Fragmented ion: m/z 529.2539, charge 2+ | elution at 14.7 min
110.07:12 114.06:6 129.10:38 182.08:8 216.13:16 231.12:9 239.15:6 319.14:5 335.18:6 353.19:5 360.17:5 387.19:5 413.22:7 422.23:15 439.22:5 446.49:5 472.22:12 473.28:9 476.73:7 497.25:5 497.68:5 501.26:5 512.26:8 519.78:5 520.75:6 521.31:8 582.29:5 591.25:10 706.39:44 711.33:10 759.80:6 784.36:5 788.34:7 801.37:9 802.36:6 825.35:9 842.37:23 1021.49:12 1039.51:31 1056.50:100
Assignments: 182.08 y1, 216.13 b2, 476.73 y8-18^2, 582.29 y5, 711.33 y6, 825.35 y7-17, 842.37 y7
Proposed peptide: SKMEAKNSY
Probability correct: 0.99
Elemental formula: C44H72N12O16S; Matched intensity: 16%; Bond coverage: 4 of 8; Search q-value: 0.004; Protein match: TNF receptor-associated factor 2 (TRAF2, Q12933); Residues: 476-484; Organism: Homo sapiens; Precursor neutral mass: 1056.493 Da

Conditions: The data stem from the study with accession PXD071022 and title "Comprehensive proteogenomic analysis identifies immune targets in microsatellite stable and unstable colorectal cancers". The specimen is from Homo sapiens. Sample details: material: primary tumor tissue (colon); clinical group: colorectal adenocarcinoma; extract: HLA class I peptides (W6/32 immunoprecipitation). There was no protease digestion in this experiment. Acquisition was done on Orbitrap Ascend.